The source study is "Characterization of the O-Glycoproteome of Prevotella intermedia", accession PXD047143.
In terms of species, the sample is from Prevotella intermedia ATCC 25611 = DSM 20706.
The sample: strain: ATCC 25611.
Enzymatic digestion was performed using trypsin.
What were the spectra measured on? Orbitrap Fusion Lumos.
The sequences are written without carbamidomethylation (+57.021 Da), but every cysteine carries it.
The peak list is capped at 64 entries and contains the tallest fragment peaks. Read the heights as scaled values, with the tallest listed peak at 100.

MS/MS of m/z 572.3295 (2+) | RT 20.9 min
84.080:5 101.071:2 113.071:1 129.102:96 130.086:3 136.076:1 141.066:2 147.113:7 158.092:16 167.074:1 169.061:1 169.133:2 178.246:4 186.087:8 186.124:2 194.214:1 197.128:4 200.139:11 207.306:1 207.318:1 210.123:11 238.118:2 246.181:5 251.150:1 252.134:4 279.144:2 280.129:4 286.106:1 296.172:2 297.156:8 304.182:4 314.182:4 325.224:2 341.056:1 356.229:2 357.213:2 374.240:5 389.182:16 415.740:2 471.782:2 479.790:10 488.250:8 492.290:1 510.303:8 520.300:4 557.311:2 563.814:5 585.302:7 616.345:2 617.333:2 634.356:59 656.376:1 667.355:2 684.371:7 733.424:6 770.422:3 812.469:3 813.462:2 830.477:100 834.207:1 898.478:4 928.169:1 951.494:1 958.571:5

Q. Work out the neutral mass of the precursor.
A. First m/z − 1.00728, then × 2: 1142.644 Da.

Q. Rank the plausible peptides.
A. NAKPVPYQVK
Confidence: 0.99

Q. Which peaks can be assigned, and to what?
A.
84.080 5 Imm-K-NH3
101.071 2 Imm-Q
113.071 1 ?
129.102 96 y1-H2O
130.086 3 y1-NH3
136.076 1 Imm-Y
141.066 2 ?
147.113 7 y1
158.092 16 a2
167.074 1 ?
169.061 1 b2-NH3
169.133 2 internal-PV-CO
178.246 4 ?
186.087 8 b2
186.124 2 ?
194.214 1 ?
197.128 4 internal-PV
200.139 11 internal-AK
207.306 1 ?
207.318 1 ?
210.123 11 ?
238.118 2 ?
246.181 5 y2
251.150 1 ?
252.134 4 ?
279.144 2 ?
280.129 4 ?
286.106 1 ?
296.172 2 b3-H2O
297.156 8 b3-NH3
304.182 4 b6(2+)
314.182 4 b3
325.224 2 internal-KPV
341.056 1 ?
356.229 2 y3-H2O
357.213 2 y3-NH3
374.240 5 y3
389.182 16 internal-PYQ
415.740 2 y7(2+)
471.782 2 ?
479.790 10 y8(2+)
488.250 8 internal-VPYQ
492.290 1 b5-H2O
510.303 8 b5
520.300 4 ?
557.311 2 ?
563.814 5 parent-NH3(2+)
585.302 7 internal-PVPYQ
616.345 2 ?
617.333 2 y5-NH3
634.356 59 y5
656.376 1 ?
667.355 2 ?
684.371 7 internal-PVPYQV
733.424 6 y6
770.422 3 b7
812.469 3 ?
813.462 2 ?
830.477 100 y7
834.207 1 ?
898.478 4 b8
928.169 1 ?
951.494 1 ?
958.571 5 y8

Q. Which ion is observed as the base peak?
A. m/z 830.477 represents y7, namely the last 7 residues (PVPYQVK), charge 1+.

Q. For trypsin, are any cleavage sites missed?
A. Missed sites: 0.

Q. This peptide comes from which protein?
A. YbbR-like domain-containing protein (CTM50_11170, A0A2D3NDM2), residues 218 to 227; number of other genes with the same peptide: 8.

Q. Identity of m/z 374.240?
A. It is y3 at m/z 374.240: the last 3 residues (QVK), charge 1+.